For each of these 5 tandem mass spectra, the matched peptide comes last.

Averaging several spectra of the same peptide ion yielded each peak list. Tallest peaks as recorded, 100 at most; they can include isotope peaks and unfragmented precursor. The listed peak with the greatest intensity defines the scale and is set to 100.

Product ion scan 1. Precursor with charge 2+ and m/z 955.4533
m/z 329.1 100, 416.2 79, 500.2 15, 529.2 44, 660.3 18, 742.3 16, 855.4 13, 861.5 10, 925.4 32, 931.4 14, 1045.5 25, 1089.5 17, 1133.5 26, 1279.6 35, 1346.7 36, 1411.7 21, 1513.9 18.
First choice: EGVTLMM(+15.99)SDSTNVLSPGR (probable, 85%)
Molecular formula: C77H132N22O30S2
Fragment matches: 329.1 is y3; 416.2 is y4; 500.2 is b5; 529.2 is y5; 742.3 is y7; 1045.5 is y10; 1279.6 is y12

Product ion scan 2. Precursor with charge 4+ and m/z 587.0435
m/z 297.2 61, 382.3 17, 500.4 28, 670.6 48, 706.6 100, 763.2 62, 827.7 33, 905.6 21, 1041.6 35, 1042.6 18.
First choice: EANLYTEIAEGIHAYGITSHR (probable, 90%)
Molecular formula: C103H157N29O34
Fragment matches: 297.2 is b3-H2O; 382.3 is y3-NH3; 500.4 is y4; 670.6 is y6; 706.6 is y13²⁺; 763.2 is y14²⁺; 827.7 is y15²⁺; 1041.6 is y9; 1042.6 is y9 13C

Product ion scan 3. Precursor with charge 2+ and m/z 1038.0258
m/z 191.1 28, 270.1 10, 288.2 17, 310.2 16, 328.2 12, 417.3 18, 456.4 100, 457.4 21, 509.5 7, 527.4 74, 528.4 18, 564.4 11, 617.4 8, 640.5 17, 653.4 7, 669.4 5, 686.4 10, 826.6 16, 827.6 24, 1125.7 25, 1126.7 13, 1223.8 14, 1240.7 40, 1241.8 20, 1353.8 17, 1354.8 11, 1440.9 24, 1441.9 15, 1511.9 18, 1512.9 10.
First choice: AFESEASIDGNQWIAPVLK (confident, 99%)
Molecular formula: C94H143N23O30
Fragment matches: 191.1 is a2; 417.3 is b4-H2O; 456.4 is y4; 457.4 is y4 13C; 509.5 is y5-H2O; 527.4 is y5; 528.4 is y5 13C; 564.4 is b5; 617.4 is b6-H2O; 640.5 is y6; 826.6 is y7; 1125.7 is y10; 1126.7 is y10 13C; 1223.8 is y11-NH3; 1240.7 is y11; 1241.8 is y11 13C; 1353.8 is y12; 1354.8 is y12 13C; 1440.9 is y13; 1441.9 is y13 13C; 1511.9 is y14; 1512.9 is y14 13C

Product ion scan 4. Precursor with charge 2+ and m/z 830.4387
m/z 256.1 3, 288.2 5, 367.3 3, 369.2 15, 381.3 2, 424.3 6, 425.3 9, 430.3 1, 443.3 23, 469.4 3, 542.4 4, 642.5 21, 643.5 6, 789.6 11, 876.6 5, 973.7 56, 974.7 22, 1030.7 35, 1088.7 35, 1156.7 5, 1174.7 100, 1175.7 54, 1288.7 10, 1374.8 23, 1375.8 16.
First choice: DAVSLSGGPSFTVPLGR (probable, 90%)
Molecular formula: C73H118N20O24
Fragment matches: 424.3 is y4-H2O; 425.3 is y4-NH3; 469.4 is b5-NH3; 642.5 is y6; 643.5 is y6 13C; 789.6 is y7; 876.6 is y8; 973.7 is y9; 974.7 is y9 13C; 1030.7 is y10; 1156.7 is y12-H2O; 1174.7 is y12; 1175.7 is y12 13C; 1374.8 is y14; 1375.8 is y14 13C

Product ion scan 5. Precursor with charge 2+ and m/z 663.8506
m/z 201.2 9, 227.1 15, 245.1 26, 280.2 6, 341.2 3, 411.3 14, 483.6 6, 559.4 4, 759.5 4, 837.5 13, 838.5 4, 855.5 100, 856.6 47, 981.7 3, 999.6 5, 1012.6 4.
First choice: EDVKPSLFTYK (probable, 90%)
Molecular formula: C62H95N13O19
Fragment matches: 227.1 is b2-H2O; 245.1 is b2; 411.3 is y3; 483.6 is y8-H2O²⁺; 837.5 is y7-H2O; 855.5 is y7; 856.6 is y7 13C; 999.6 is b9-H2O

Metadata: Organism(s): Zea mays. Peptide fragmentation: HCD. The fragment scans are low resolution (about ±0.5 m/z).